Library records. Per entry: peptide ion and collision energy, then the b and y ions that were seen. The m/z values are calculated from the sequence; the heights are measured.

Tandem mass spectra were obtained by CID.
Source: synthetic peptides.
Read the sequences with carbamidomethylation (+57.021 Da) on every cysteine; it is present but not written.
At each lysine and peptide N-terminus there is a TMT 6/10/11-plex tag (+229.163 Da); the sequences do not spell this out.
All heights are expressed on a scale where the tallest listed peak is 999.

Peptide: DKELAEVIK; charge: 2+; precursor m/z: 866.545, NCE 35
345.197 (I=30) b1;
376.276 (I=200) y1;
489.360 (I=110) y2;
508.313 (I=20) b5^2;
572.834 (I=120) b6^2;
588.428 (I=140) y3;
622.369 (I=100) b7^2;
678.911 (I=40) b8^2;
694.450 (I=999) y8^2;
702.455 (I=40) b2;
717.471 (I=70) y4;
788.508 (I=270) y5;
831.498 (I=120) b3;
901.592 (I=100) y6;
944.582 (I=70) b4;
1015.619 (I=80) b5;
1030.635 (I=60) y7;
1144.661 (I=200) b6;
1243.730 (I=180) b7;
1356.814 (I=170) b8;
1387.892 (I=50) y8

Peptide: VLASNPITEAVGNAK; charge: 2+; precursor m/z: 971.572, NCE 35
329.239 (I=190) b1;
376.276 (I=130) y1;
442.323 (I=290) b2;
447.313 (I=100) y2;
513.360 (I=330) b3;
561.356 (I=90) y3;
600.392 (I=260) b4;
618.377 (I=519) y4;
714.435 (I=739) b5;
715.396 (I=190) y12^2;
717.446 (I=230) y5;
788.483 (I=380) y6;
811.488 (I=90) b6;
917.525 (I=170) y7;
924.572 (I=210) b7;
1018.573 (I=320) y8;
1025.619 (I=100) b8;
1131.657 (I=70) y9;
1154.662 (I=200) b9;
1225.699 (I=220) b10;
1228.710 (I=999) y10;
1324.767 (I=290) b11;
1342.753 (I=190) y11;
1381.789 (I=60) b12;
1429.785 (I=280) y12;
1495.832 (I=70) b13;
1500.822 (I=200) y13;
1566.869 (I=100) b14;
1613.906 (I=240) y14

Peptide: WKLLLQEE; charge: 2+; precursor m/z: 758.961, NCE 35
405.162 (I=20) y3;
416.250 (I=60) b1;
500.341 (I=260) b4^2;
518.246 (I=20) y4;
556.883 (I=519) b5^2;
620.913 (I=959) b6^2;
631.330 (I=20) y5;
685.434 (I=999) b7^2;
744.414 (I=40) y6;
773.507 (I=60) b2;
886.591 (I=90) b3;
999.676 (I=150) b4;
1101.672 (I=60) y7;
1112.760 (I=160) b5;
1240.818 (I=30) b6

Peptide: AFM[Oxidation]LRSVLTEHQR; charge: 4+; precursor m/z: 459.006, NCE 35
175.119 (I=67) y1;
220.622 (I=599) y3^2;
285.143 (I=67) y4^2;
303.178 (I=466) y2;
335.667 (I=133) y5^2;
375.876 (I=67) y9^3;
392.209 (I=133) y6^2;
413.570 (I=67) y10^3;
432.752 (I=133) b5^2;
440.236 (I=932) y3;
441.743 (I=466) y7^2;
448.276 (I=533) b2;
476.268 (I=67) b6^2;
485.259 (I=133) y8^2;
510.948 (I=466) b11^3;
511.605 (I=266) y12^3;
525.802 (I=999) b7^2;
553.634 (I=200) b12^3;
569.279 (I=400) y4;
582.344 (I=999) b8^2;
595.311 (I=67) b3;
632.868 (I=466) b9^2;
670.327 (I=200) y5;
697.389 (I=932) b10^2

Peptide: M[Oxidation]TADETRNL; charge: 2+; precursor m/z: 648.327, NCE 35
503.294 (I=999) y4;
525.758 (I=285) b7^2;
582.779 (I=285) b8^2;
632.336 (I=856) y5;
664.317 (I=428) b4;
793.360 (I=428) b5

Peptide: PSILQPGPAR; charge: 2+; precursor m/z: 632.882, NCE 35
327.223 (I=20) b1;
343.209 (I=20) y3;
400.230 (I=40) y4;
414.255 (I=190) b2;
497.283 (I=460) y5;
527.339 (I=300) b3;
625.342 (I=70) y6;
640.423 (I=270) b4;
738.426 (I=340) y7;
768.482 (I=999) b5;
851.510 (I=120) y8;
865.534 (I=20) b6;
922.556 (I=150) b7;
938.542 (I=150) y9;
1090.646 (I=140) b9

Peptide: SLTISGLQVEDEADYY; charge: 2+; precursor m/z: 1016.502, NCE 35
317.202 (I=37) b1;
345.145 (I=111) y2;
430.286 (I=259) b2;
460.171 (I=74) y3;
531.334 (I=259) b3;
644.418 (I=999) b4;
660.251 (I=74) y5;
731.450 (I=259) b5;
775.278 (I=222) y6;
788.472 (I=222) b6;
901.556 (I=888) b7;
904.321 (I=518) y7;
1003.389 (I=185) y8;
1029.614 (I=592) b8;
1128.683 (I=962) b9;
1131.448 (I=407) y9;
1244.532 (I=74) y10;
1257.725 (I=666) b10;
1301.553 (I=148) y11;
1372.752 (I=111) b11;
1388.585 (I=444) y12;
1501.795 (I=222) b12;
1572.832 (I=185) b13;
1602.717 (I=111) y14;
1687.859 (I=333) b14

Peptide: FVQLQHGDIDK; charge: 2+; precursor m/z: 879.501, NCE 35
376.276 (I=760) y1;
377.239 (I=343) b1;
457.251 (I=30) y6^2;
476.307 (I=239) b2;
491.303 (I=134) y2;
520.298 (I=15) b7^2;
577.811 (I=60) b8^2;
604.366 (I=999) b3;
641.851 (I=30) y9^2;
691.867 (I=194) b10^2;
717.450 (I=418) b4;
719.414 (I=104) y4;
776.435 (I=432) y5;
845.508 (I=597) b5;
913.494 (I=581) y6;
982.567 (I=283) b6;
1039.589 (I=60) b7;
1041.553 (I=89) y7;
1154.637 (I=760) y8;
1267.700 (I=119) b9;
1282.695 (I=134) y9;
1381.764 (I=179) y10;
1382.727 (I=731) b10

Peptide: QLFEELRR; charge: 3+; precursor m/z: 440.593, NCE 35
166.114 (I=22) y2^2;
175.119 (I=369) y1;
222.656 (I=999) y3^2;
287.177 (I=640) y4^2;
331.220 (I=54) y2;
351.698 (I=33) y5^2;
358.229 (I=228) b1;
425.233 (I=87) y6^2;
471.313 (I=662) b2;
481.775 (I=109) y7^2;
573.347 (I=521) y4;
618.381 (I=217) b3;
702.389 (I=43) y5;
747.424 (I=304) b4;
849.458 (I=33) y6;
876.466 (I=293) b5;
989.551 (I=22) b6

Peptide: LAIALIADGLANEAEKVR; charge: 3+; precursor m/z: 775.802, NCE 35
274.187 (I=10) y2;
316.226 (I=80) y3^2;
343.254 (I=110) b1;
414.291 (I=170) b2;
416.266 (I=130) y5^2;
480.787 (I=50) y6^2;
527.375 (I=180) b3;
537.809 (I=50) y7^2;
573.327 (I=60) y8^2;
598.413 (I=260) b4;
629.869 (I=40) y9^2;
631.445 (I=40) y3;
658.380 (I=999) y10^2;
711.497 (I=440) b5;
715.894 (I=70) y11^2;
751.412 (I=70) y12^2;
760.488 (I=60) y4;
807.954 (I=140) y13^2;
824.581 (I=220) b6;
831.525 (I=80) y5;
864.496 (I=140) y14^2;
895.618 (I=80) b7;
900.015 (I=150) y15^2;
956.557 (I=200) y16^2;
960.568 (I=40) y6;
992.075 (I=370) y17^2;
1010.645 (I=440) b8;
1026.609 (I=120) b16^2;
1067.666 (I=120) b9;
1074.610 (I=100) y7;
1076.143 (I=170) b17^2;
1145.648 (I=100) y8;
1180.750 (I=40) b10;
1251.787 (I=30) b11;
1258.732 (I=20) y9;
1315.753 (I=70) y10;
1430.780 (I=30) y11;
1494.873 (I=20) b13;
1501.817 (I=40) y12;
1614.901 (I=10) y13;
1694.953 (I=20) b15